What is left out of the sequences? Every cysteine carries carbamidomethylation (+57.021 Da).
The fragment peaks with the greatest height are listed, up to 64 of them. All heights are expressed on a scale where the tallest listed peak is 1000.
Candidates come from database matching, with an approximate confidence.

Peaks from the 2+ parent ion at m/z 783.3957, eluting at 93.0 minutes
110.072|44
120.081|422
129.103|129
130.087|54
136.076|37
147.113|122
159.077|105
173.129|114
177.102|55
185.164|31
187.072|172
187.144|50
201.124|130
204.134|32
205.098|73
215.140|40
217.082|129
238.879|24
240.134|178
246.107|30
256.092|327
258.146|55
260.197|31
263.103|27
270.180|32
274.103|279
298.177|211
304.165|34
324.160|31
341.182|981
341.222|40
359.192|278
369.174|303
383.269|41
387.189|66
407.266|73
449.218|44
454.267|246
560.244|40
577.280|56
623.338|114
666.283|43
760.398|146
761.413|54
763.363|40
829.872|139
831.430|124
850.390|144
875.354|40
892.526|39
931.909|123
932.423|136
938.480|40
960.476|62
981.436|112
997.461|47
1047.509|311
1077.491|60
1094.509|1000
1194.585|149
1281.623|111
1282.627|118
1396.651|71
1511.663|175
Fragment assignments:
- y1 +K, 147.11
- y2 +G, 204.13
- y4 +NM, 449.22
- y5 +Q, 577.28
- y6 +W, 763.36
- y7 +S, 850.39
- y8 +F, 997.46
- y9 +P, 1094.51
- b2 +[+43.0058]-TL, 258.15
- b3 +T, 359.19
- y1-H2O, 129.10
- y1-NH3, 130.09
- y5-NH3, 560.24
- y9-NH3, 1077.49
- b2-H2O, 240.13
- b3-H2O, 341.18
- b4-H2O, 454.27
- int LT-CO, 187.14
- int LT, 215.14
- imm. F, 120.08
ID: [+43.0058]-TLTLPFSWQNMGK
Certainty: 99%
Precursor mass error: +3.9 ppm; Share of listed intensity explained: 47%; Cleavages seen: 10 of 12; Protein match: Zinc finger protein 770 (ZNF770, Q6IQ21); Residues: 405-417; Neutral mass: 1564.777 Da; Residues whose order the peaks leave open: T1-L2, N10-M11

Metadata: Sampled organism(s): Homo sapiens. Sample conditions: strain: U2OS; treatment: hydroxyurea; time: 24 h; extract: His10-SUMO-2 conjugate purification (denaturing). The peptides result from digestion with trypsin. Fragmentation | HCD.